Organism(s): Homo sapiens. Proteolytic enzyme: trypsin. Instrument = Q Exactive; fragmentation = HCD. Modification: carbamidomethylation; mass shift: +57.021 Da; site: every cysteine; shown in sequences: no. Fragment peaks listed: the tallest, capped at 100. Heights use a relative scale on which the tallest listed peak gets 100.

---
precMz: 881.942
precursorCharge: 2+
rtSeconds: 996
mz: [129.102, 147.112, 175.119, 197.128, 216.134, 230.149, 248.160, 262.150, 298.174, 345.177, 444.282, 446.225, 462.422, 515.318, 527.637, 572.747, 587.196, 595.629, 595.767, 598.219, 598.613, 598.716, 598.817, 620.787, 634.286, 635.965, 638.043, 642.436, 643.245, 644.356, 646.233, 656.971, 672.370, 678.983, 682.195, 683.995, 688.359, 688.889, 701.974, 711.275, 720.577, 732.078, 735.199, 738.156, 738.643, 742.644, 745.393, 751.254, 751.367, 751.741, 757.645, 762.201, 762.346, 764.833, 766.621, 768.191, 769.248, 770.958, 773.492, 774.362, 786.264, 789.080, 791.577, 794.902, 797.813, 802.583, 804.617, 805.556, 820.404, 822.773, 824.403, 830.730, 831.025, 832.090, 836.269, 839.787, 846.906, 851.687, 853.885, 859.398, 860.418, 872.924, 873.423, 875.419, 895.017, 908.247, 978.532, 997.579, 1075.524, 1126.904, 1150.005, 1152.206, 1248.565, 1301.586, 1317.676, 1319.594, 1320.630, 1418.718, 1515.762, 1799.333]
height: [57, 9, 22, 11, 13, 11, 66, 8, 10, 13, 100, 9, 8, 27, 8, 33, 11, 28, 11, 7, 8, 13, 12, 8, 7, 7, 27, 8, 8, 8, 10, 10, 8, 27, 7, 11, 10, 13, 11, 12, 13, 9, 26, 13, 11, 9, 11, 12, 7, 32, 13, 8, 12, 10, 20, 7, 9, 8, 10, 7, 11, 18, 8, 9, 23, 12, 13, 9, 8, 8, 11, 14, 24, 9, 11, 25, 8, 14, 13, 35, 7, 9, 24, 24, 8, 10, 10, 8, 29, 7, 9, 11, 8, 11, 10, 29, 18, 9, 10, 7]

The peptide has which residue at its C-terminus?
Lysine, written K.

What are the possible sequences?
SKETNKTDNTEAPVTK 99%

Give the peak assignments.
mz,ion
147.112,y1
248.160,y2
444.282,y4
515.318,y5
644.356,y6
1075.524,y10
1317.676,y12
1418.718,y13
216.134,b2
345.177,b3
446.225,b4
688.359,b6
1248.565,b11
1319.594,b12
129.102,y1-H2O
230.149,y2-H2O
1301.586,b12-H2O
873.423,parent-NH3^2
298.174,internal PVT